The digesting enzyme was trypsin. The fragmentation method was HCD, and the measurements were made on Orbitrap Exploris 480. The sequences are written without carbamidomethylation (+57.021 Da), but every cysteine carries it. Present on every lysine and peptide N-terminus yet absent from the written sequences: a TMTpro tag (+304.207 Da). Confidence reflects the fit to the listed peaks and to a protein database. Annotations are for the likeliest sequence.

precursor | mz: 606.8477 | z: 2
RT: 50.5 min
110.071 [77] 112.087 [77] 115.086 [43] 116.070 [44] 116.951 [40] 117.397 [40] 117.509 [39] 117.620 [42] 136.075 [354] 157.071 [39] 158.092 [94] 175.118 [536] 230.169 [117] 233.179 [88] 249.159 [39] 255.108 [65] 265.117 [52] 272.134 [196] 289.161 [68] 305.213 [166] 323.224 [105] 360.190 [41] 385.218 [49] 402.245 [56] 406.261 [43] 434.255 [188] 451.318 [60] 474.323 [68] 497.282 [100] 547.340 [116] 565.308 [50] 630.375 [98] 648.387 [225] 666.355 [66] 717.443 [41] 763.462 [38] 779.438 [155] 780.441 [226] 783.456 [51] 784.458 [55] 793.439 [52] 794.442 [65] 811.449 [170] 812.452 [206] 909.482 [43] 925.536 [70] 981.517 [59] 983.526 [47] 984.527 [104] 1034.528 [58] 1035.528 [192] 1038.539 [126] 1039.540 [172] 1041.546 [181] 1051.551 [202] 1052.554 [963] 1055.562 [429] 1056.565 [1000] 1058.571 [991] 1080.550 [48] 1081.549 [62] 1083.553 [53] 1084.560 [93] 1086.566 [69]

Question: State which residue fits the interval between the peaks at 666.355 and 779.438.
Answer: A gap of 113.083 fits leucine or isoleucine (L/I), residue mass 113.084.

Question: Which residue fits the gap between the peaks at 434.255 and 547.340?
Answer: Peak-to-peak difference 113.085; matches leucine or isoleucine (L/I), residue mass 113.084.

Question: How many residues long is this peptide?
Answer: Residues: 7.

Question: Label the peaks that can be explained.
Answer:
175.12 → y1
289.16 → y2
402.25 → y3
565.31 → y4
666.36 → y5
779.44 → y6
434.26 → b1
547.34 → b2
648.39 → b3
811.45 → b4
158.09 → y1-17
272.13 → y2-17
385.22 → y3-17
630.38 → b3-18
793.44 → b4-18
406.26 → a1
783.46 → a4
112.09 → imm(R-17)
136.08 → imm(Y)
305.21 → cleaved tag

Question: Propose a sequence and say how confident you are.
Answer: EITYINR
Posterior probability: 99%

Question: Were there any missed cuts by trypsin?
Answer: It has none.

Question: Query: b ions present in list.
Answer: b1, b2, b3 and b4.

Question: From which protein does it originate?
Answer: Secreted frizzled-related protein 2 (SFRP2, Q96HF1), residues 202 to 208.

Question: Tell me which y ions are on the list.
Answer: y1, y2, y3, y4, y5 and y6.